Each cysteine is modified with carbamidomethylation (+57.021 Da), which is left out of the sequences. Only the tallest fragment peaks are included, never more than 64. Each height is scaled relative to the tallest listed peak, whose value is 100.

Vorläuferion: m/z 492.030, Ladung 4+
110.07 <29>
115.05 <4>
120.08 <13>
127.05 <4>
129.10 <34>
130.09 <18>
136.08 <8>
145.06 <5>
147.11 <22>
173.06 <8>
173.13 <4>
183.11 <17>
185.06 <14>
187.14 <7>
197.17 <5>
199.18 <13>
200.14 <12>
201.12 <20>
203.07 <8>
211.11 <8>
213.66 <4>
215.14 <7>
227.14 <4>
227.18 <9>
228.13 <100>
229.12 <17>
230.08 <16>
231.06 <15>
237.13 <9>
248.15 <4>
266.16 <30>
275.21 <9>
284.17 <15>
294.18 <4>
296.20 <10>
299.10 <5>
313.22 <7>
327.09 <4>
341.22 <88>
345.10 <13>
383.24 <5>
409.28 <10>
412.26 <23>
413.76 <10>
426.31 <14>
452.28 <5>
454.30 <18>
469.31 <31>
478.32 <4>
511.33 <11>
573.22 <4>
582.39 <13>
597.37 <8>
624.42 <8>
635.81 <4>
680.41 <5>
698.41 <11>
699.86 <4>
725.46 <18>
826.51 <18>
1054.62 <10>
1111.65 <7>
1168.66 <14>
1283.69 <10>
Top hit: no peptide assigned
Precursor neutral mass: 1964.091 Da

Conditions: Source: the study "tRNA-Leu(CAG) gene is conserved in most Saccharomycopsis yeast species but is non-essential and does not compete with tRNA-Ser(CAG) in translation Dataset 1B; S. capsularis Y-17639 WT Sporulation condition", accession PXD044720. The sample is from Saccharomycopsis capsularis. Experimental condition: strain: Y-17639; genotype: wild type; material: cells; medium: YM agar; time: 24 days; condition: sporulation. Digestion protease: trypsin. Measured on Q Exactive. Fragment m/z values are singly charged equivalents where a charge could be assigned, and as recorded otherwise.